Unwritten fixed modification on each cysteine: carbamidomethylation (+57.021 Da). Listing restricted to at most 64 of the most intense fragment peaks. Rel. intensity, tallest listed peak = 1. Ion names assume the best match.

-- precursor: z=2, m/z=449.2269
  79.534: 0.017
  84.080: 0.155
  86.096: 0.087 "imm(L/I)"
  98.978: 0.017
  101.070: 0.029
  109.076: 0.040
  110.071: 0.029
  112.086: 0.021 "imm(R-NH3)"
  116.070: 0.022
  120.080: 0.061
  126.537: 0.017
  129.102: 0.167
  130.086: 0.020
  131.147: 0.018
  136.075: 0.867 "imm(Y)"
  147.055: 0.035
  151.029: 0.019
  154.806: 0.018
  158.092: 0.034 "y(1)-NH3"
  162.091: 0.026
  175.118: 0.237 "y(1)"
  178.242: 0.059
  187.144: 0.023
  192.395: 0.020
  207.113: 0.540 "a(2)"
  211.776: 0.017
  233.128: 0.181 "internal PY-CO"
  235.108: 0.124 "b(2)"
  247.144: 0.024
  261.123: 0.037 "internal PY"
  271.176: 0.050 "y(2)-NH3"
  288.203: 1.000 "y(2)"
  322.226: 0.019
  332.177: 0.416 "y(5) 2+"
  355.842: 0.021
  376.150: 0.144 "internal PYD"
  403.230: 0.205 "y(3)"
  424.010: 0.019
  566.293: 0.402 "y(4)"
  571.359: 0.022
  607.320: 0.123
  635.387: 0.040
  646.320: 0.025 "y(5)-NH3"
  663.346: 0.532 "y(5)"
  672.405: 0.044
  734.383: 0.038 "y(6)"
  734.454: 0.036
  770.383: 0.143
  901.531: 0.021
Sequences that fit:
1. YAPYDIR (confidence 99%)
Calculated mass: 896.4392 Da; Mass error: +0.0 ppm; Cleavages seen: 6 of 6; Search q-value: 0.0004; Peptide ends: one end was not made by the enzyme; Stretches of unproven order: none

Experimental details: The biological source of the sample is Prevotella intermedia ATCC 25611 = DSM 20706. Proteins were digested with trypsin. MS instrument: Orbitrap Fusion Lumos.